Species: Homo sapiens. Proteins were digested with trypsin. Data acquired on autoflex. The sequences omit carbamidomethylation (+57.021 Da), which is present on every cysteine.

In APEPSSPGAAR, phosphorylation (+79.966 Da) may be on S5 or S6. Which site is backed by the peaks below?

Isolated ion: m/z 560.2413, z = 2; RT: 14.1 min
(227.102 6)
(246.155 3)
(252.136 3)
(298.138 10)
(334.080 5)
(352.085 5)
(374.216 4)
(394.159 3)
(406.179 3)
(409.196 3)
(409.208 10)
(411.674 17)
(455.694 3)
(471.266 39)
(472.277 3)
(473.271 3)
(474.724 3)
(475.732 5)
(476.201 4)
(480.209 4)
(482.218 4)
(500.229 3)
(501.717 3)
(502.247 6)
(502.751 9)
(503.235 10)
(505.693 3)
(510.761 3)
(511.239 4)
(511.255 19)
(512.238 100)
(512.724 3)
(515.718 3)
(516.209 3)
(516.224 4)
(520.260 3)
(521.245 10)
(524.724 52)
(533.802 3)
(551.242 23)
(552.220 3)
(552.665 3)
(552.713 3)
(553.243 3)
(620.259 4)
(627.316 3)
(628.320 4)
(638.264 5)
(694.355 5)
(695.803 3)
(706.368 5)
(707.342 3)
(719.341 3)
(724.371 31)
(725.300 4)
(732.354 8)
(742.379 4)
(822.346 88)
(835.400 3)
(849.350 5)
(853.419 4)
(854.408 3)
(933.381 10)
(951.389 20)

It is S6, and not S5, that fits b5 at 482.218 and y6 at 638.264. S6 is the modified position, so the peptide reads APEPSS[Phospho]PGAAR.

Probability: 0.99
Peak annotations: 246.16: y2, 374.22: y4, 471.27: y5, 638.26: y6, 725.30: y7, 822.35: y8, 411.67: y8^2+, 951.39: y9, 476.20: y9^2+, 524.72: y10^2+, 298.14: b3, 482.22: b5, 620.26: y6-H2O, 627.32: y7-H3PO4, 724.37: y8-H3PO4, 853.42: y9-H3PO4, 933.38: y9-H2O, 475.73: y10-H3PO4^2+, 515.72: y10-H2O^2+, 516.21: y10-NH3^2+, 511.26: precursor-H3PO4^2+, 551.24: precursor-H2O^2+, 227.10: internal PE, 516.22: y10-H2O^2+ iso1